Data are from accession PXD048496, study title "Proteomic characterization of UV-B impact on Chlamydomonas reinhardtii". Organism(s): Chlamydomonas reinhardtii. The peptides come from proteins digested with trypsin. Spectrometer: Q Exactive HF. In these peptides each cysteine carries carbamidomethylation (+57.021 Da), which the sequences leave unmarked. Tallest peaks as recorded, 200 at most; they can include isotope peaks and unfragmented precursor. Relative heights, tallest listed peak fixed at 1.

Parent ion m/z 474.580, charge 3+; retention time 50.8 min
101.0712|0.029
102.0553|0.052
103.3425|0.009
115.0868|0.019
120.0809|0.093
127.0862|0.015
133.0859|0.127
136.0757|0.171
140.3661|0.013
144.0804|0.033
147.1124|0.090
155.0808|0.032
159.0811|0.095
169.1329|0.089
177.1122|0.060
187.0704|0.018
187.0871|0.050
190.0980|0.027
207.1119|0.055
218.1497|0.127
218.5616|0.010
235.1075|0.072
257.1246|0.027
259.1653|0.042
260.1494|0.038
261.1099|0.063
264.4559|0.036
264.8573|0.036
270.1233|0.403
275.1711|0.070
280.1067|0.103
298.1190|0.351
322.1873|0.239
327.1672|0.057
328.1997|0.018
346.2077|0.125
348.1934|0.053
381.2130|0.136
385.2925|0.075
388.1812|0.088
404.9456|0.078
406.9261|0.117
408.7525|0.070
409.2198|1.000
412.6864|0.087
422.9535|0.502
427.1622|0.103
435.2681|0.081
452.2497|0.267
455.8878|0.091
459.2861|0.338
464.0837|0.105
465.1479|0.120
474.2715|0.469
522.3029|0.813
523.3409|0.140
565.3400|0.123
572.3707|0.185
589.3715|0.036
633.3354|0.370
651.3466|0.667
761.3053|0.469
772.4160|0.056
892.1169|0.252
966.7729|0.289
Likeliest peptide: DAQSGVEYLLAQK (probable)
Modifications: none
Molecular formula: C62H100N16O22
Backbone bonds with an ion: 6 of 12
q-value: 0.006
Organism: Chlamydomonas reinhardtii
Neutral mass: 1420.718 Da
Fragment assignments: 101.0712 is imm. Q, 102.0553 is imm. E, 136.0757 is imm. Y, 147.1124 is y1, 187.0704 is b2, 275.1711 is y2, 346.2077 is y3, 459.2861 is y4, 572.3707 is y5